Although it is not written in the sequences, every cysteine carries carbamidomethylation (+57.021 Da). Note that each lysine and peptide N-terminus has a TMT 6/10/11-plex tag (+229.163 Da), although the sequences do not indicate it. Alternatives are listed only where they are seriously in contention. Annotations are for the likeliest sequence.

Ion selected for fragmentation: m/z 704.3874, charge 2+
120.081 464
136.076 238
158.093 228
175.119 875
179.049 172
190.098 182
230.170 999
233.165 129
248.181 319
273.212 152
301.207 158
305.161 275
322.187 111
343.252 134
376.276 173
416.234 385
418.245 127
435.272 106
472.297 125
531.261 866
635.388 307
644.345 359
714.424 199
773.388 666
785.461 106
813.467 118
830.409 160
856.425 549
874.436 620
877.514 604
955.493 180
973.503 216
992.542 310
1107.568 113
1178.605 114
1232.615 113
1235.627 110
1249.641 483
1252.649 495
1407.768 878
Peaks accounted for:
175.119: y1 +R
322.187: y2 +F
435.272: y3 +L
635.388: y5 +TV
877.514: y7 +LE
992.542: y8 +D
1107.568: y9 +D
301.207: b1 +A
416.234: b2 +D
531.261: b3 +D
644.345: b4 +L
773.388: b5 +E
874.436: b6 +T
973.503: b7 +V
158.093: y1-NH3
305.161: y2-NH3
418.245: y3-NH3
856.425: b6-H2O
955.493: b7-H2O
273.212: a1
1407.768: parent
120.081: Imm-F
230.170: whole tag
Shortlist:
1. ADDLETVLFR (near certain, 99%)
Modified residues: only the fixed ones
Monoisotopic mass: 1406.7608 Da
Error: -0.4 ppm
Share of listed intensity explained: 74%
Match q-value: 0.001
Order not shown by the fragments: none

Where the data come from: Conditions of this sample: organism: Eulimnogammarus cyaneus; material: whole body; mixed conditions: heat shock (24.6 °C, 24 h), control 6 °C before and after exposition, pooled reference. Proteolysis: trypsin. Mass spectrometer used: Q Exactive. Multiply charged fragments may be listed at their singly charged m/z, since the data were charge-deconvoluted.